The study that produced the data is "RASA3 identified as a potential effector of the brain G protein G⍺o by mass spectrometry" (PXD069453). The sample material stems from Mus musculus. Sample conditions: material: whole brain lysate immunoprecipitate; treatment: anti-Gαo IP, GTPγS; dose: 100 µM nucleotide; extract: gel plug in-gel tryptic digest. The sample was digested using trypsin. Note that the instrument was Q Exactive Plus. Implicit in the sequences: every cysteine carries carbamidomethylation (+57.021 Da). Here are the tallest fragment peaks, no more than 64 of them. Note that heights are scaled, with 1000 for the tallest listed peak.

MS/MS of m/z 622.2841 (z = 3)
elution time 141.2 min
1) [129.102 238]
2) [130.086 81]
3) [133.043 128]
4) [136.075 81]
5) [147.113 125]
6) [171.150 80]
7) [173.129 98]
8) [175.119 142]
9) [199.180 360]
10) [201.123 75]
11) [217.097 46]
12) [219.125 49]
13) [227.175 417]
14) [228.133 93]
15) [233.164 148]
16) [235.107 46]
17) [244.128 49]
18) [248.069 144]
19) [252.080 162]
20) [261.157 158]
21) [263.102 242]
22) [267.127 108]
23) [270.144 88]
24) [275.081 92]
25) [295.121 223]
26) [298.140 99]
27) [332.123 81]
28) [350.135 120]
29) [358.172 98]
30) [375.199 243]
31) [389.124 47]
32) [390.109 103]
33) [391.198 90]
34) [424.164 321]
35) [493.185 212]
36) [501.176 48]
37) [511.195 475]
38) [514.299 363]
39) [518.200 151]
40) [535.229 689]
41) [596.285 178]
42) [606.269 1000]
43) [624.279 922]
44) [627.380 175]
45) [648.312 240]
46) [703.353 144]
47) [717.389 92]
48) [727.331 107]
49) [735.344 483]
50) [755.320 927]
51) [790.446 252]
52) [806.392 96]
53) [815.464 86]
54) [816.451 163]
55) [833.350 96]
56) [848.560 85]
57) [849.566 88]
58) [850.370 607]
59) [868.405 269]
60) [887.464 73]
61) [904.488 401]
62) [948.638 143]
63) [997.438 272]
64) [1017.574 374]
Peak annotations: 129.10 (y1-18), 130.09 (y1-17), 133.04 (Imm-C(cam)), 147.11 (y1), 173.13 (int(SL-28)), 201.12 (int(SL)), 235.11 (int(FD-28)), 244.13 (y2-17), 261.16 (y2), 263.10 (int(FD)), 267.13 (a2), 275.08 (int(CN)), 295.12 (b2), 332.12 (int(FDS-18)), 350.14 (int(FDS)), 358.17 (y3-17), 375.20 (y3), 389.12 (int(CNN)), 424.16 (b3), 493.19 (b4-18), 511.20 (b4), 518.20 (y4-17), 535.23 (y4), 596.29 (a5), 606.27 (b5-18), 624.28 (b5), 648.31 (y5), 735.34 (y6), 755.32 (b6), 833.35 (y7-17), 850.37 (y7), 868.41 (b7), 997.44 (y8)
Best hit: (+26)-MHESLMLFDSICNNK
Confidence: very likely, 90%
Mass error: -0.7 ppm
Backbone bonds with an ion: 13 of 14
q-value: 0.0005
Protein: Guanine nucleotide-binding protein G(o) subunit alpha (Gnao1, P18872)
Residues: 244-258